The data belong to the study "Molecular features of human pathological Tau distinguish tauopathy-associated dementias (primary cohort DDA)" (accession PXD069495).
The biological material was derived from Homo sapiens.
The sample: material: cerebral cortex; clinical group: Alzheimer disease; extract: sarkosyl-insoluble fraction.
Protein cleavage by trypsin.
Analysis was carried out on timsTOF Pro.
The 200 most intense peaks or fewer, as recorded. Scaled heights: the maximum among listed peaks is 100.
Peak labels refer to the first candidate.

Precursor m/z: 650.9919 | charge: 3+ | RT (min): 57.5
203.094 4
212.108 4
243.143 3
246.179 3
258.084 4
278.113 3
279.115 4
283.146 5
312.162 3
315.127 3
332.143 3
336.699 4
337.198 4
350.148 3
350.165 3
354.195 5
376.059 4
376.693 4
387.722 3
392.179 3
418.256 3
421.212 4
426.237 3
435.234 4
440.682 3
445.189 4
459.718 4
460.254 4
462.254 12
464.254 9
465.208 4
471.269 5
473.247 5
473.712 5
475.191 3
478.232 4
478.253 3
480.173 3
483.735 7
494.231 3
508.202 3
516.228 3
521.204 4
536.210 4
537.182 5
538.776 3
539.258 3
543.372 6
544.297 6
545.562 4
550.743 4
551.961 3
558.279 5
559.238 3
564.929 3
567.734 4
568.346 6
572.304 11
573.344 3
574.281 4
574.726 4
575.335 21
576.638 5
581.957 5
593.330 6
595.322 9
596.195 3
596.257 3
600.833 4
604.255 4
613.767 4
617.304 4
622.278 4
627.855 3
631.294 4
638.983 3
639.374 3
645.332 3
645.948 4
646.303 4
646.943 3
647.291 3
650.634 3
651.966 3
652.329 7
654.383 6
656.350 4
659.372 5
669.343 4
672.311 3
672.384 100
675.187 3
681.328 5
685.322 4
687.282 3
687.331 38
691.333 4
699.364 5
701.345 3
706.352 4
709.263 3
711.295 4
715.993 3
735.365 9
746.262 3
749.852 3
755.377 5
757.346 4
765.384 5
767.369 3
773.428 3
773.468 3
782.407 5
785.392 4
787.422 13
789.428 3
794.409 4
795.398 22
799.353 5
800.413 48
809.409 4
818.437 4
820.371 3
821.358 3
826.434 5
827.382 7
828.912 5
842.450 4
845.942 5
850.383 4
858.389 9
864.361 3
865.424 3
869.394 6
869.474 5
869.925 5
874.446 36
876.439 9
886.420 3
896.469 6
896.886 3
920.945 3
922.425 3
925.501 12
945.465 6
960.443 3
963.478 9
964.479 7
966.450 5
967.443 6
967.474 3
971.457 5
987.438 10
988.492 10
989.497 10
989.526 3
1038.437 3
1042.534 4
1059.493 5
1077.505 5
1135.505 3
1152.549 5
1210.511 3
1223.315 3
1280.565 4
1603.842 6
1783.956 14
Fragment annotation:
mz,ion
462.254,y_3 +IC(pam)R
575.335,y_4 +L
672.384,y_5 +P
336.699,y_5++
787.422,y_6 +D
874.446,y_7 +S
988.492,y_8 +N
243.143,b_2 +NK
572.304,b_5 +TEV
687.331,b_6 +D
800.413,b_7 +I
963.478,b_8 +Y
1077.505,b_9 +N
539.258,b_9++
332.143,y_2-NH3
971.457,y_8-NH3
681.328,y_11-H2O++
795.398,y_13-H2O++
782.407,b_7-H2O
945.465,b_8-H2O
473.247,b_8-H2O++
1059.493,b_9-H2O
631.294,b_11-H2O++
278.113,int. YN
392.179,int. DIY
478.232,int. IYNS
480.173,int. YNSD
964.479,b_8 13C
989.497,y_8 13C
Interpretation: NKTEVDIYNSDPLIC(pam)R (prob. 99%)
Formula: C83H135N23O29S
Monoisotopic mass: 1949.9517 Da
Error: +1.1 ppm
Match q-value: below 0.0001
Protein match: Monoglyceride lipase (MGLL, Q99685)
Residues: 187-202
Precursor neutral mass: 1949.954 Da